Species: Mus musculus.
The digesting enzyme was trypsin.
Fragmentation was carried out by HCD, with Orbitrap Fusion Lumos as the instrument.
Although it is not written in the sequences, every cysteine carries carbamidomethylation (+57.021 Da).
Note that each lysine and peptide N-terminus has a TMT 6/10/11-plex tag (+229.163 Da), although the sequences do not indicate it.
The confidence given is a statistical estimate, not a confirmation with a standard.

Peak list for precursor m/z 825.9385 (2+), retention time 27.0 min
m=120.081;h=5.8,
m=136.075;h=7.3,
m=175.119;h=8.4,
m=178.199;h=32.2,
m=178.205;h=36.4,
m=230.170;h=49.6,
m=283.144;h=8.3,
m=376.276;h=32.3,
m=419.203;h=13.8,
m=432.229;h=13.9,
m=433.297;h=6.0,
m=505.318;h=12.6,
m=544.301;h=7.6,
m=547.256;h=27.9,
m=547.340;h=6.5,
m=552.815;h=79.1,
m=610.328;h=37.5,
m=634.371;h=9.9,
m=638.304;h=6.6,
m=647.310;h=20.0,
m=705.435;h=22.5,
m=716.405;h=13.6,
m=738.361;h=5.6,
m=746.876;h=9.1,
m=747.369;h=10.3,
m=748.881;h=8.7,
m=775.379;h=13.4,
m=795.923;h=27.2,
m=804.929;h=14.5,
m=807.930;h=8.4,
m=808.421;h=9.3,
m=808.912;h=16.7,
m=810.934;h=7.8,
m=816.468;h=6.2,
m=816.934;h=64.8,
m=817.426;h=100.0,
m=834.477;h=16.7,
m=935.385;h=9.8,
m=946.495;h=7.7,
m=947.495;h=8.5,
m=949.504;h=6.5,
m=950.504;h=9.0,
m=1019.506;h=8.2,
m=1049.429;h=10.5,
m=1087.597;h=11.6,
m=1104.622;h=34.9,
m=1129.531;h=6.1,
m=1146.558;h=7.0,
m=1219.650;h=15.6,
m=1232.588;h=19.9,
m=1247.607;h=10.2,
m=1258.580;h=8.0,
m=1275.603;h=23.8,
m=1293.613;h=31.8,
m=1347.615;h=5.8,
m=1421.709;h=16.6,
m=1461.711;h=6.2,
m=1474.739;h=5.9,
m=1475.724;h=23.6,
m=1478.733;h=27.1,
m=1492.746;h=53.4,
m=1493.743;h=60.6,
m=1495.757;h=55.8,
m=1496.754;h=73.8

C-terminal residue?
Lysine (K).

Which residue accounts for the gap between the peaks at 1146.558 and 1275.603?
Measured gap 129.045 versus residue mass 129.043: a match to glutamate (E).

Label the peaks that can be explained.
376.28  y1 +K
505.32  y2 +E
705.44  y4 +SL
834.48  y5 +E
1104.62  y7 +NR
552.82  y7^2+
1219.65  y8 +D
610.33  y8^2+
432.23  b2 +SD
547.26  b3 +D
1146.56  b8
1275.60  b9 +E
638.30  b9^2+
816.47  y5-H2O
1087.60  y7-NH3
544.30  y7-NH3^2+
1129.53  b8-NH3
1258.58  b9-NH3
1247.61  a9
816.93  precursor-H2O^2+
817.43  precursor-NH3^2+
230.17  tag ion

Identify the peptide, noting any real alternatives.
SDDNRESLEK (confidence 99%)

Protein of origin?
UMP-CMP kinase (Cmpk1, Q9DBP5), residues 141 to 150.

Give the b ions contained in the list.
b2, b3, b8 and b9.